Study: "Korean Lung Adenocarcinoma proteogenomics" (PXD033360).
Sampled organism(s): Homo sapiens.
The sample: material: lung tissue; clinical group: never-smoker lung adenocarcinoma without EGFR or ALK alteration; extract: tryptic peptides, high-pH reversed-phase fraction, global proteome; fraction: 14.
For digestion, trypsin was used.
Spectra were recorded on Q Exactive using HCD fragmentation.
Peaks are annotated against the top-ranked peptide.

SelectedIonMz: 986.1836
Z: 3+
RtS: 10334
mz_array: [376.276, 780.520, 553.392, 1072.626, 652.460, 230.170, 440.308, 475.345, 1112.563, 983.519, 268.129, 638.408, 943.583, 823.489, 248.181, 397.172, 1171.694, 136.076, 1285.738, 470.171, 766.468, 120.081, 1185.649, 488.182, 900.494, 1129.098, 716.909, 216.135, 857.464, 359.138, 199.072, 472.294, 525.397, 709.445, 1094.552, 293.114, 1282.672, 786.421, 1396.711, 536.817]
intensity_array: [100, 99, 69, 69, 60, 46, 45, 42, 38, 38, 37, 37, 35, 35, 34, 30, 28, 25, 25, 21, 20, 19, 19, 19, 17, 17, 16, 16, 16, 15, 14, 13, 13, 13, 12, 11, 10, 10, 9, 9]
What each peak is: y1 +K[TMT6plex] = 376.276; y2 +V = 475.345; y3 +Y = 638.408; y4 +A = 709.445; y5 +G = 766.468; y6 +G = 823.489; y7 +C[Carbamidomethyl] = 983.519; y8 +E = 1112.563; y10 +GI = 1282.672; y11 +N = 1396.711; b2 +[TMT6plex]-PL = 440.308; b3 +I = 553.392; b4 +V = 652.460; b5 +Q = 780.520; b6 +Y = 943.583; b7 +E = 1072.626; b8 +V = 1171.694; b9 +N = 1285.738; y8-H2O = 1094.552; a3 = 525.397; int(YE) = 293.114; imm(F) = 120.081; imm(Y) = 136.076; intact tag = 230.170
Top candidate: [TMT6plex]-PLIVQYEVNFQNGIEC[Carbamidomethyl]GGAYVK[TMT6plex]
Conf.: 0.90
PTMs: a TMT 6/10/11-plex tag on the N-terminus, carbamidomethylation on C16 and a TMT 6/10/11-plex tag on K22 | Calculated mass: 2955.5570 Da | Error: -9.5 ppm | Share of listed intensity explained: 75% | Cleavages seen: 18 of 21 | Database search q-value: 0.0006 | Protein's organism: Homo sapiens | Neutral mass: 2955.529 Da | Residues the ladder does not order: P1-L2, F10-Q11, G13-I14